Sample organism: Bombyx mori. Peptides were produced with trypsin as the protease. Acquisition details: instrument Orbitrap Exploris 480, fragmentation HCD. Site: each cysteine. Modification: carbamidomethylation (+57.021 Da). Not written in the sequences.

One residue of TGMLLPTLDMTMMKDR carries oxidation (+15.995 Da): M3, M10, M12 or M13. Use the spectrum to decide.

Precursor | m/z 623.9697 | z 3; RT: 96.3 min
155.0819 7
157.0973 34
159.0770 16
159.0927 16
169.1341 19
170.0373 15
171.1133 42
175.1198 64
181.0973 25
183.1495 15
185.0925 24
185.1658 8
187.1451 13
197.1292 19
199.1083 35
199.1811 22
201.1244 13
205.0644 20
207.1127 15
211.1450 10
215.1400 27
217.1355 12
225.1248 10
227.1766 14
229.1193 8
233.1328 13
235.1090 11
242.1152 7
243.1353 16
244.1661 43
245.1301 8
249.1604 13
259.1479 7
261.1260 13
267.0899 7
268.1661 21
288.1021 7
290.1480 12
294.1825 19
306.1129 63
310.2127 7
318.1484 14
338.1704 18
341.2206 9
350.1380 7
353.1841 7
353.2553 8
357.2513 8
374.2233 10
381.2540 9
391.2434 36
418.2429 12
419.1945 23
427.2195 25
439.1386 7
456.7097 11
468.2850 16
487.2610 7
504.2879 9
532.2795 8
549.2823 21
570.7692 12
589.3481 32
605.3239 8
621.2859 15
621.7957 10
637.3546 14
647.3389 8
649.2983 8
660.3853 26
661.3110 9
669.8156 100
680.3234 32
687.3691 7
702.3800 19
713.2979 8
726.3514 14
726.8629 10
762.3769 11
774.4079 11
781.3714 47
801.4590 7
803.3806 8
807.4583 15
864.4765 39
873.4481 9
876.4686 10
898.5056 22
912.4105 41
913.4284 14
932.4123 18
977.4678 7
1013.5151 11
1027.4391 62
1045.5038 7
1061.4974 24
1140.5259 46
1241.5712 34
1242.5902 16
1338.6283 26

The ion evidence from b3 at 306.1129, y11²⁺ at 669.8156 and y8 at 1027.4391 matches a modified M3 and not a modification on M10. b3 at 306.1129, y11²⁺ at 669.8156 and y8 at 1027.4391: consistent with M3, not with M12. M3 accounts for b3 at 306.1129, y11²⁺ at 669.8156 and y8 at 1027.4391, which M13 cannot do. The modification is placed on M3, which gives TGM(+15.99)LLPTLDMTMMKDR.

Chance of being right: 0.99
Ion assignments: b2 (159.0770), y1 (175.1198), b3-CH4SO (242.1152), b3-H2O (288.1021), y2 (290.1480), b3 (306.1129), internal-GM(+15.99)L (318.1484), y3 (418.2429), b4 (419.1945), internal-PTLD (427.2195), y7²⁺ (456.7097), b5-CH4SO (468.2850), a5 (504.2879), b5 (532.2795), y4 (549.2823), y9²⁺ (570.7692), y10²⁺ (621.2859), y11-NH3²⁺ (661.3110), y11²⁺ (669.8156), y5 (680.3234), y12²⁺ (726.3514), y6 (781.3714), y7 (912.4105), y8 (1027.4391), y9 (1140.5259), y10 (1241.5712), y11 (1338.6283)